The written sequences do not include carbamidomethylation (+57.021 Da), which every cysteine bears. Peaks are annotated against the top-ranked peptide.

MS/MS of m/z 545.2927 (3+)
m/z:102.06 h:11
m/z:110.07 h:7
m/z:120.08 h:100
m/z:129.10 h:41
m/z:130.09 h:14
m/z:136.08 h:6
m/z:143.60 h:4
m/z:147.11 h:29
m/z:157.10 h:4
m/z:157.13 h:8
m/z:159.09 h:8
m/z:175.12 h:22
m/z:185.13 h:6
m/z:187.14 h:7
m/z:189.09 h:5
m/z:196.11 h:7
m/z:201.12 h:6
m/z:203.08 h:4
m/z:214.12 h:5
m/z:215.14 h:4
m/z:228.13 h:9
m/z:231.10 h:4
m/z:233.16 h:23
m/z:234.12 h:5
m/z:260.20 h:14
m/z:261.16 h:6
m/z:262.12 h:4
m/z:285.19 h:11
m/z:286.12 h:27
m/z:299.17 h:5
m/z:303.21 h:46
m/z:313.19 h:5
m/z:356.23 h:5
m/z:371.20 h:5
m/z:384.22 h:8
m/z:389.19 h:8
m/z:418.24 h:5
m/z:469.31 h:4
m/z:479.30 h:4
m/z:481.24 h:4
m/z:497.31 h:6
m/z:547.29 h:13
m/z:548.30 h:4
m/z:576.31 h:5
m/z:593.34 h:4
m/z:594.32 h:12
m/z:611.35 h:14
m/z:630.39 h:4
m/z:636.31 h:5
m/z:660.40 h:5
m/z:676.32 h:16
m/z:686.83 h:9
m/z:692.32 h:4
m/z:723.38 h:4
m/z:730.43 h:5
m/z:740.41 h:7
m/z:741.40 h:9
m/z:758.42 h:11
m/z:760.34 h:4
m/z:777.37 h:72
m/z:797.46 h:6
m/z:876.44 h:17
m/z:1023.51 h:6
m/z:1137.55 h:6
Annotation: 175.12 [y1 +R], 303.21 [y2 +K], 418.24 [y3 +D], 676.32 [y5 +EE], 777.37 [y6 +T], 389.19 [y6^2], 876.44 [y7 +V], 1023.51 [y8 +F], 1137.55 [y9 +N], 157.10 [b1 +(+27.99)-K], 214.12 [b2 +G], 313.19 [b3 +V], 384.22 [b4 +A], 497.31 [b5 +I], 611.35 [b6 +N], 758.42 [b7 +F], 143.60 [y2-17^2], 760.34 [y6-17], 196.11 [b2-18], 479.30 [b5-18], 593.34 [b6-18], 594.32 [b6-17], 740.41 [b7-18], 741.40 [b7-17], 371.20 [b7-17^2], 129.10 [a1], 285.19 [a3], 356.23 [a4], 469.31 [a5], 157.13 [internal-AI-28], 185.13 [internal-AI], 201.12 [internal-VT], 228.13 [internal-IN], 231.10 [internal-TE], 234.12 [internal-NF-28], 262.12 [internal-NF], 299.17 [internal-AIN], 102.06 [E immonium], 120.08 [F immonium]
First choice: (+27.99)-KGVAINFVTEEDKR - fairly high
Mods: formylation on the N-terminus; Formula: C71H116N20O24; Calculated monoisotopic mass: 1632.8471 Da; Mass error: +5.6 ppm; Source protein: Eukaryotic initiation factor 4A-II (EIF4A2, Q14240); Protein positions: 370-383; Organism: Homo sapiens; Neutral mass: 1632.856 Da; Stretches of unproven order: none

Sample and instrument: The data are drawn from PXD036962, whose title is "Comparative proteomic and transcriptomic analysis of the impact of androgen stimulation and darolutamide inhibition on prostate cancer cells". The sample was obtained from Homo sapiens. Conditions of this sample: strain: VCaP; material: prostate cancer cell line. Enzymatic digestion was performed using trypsin. Instrument used: Q Exactive Plus. Fragmentation used: HCD.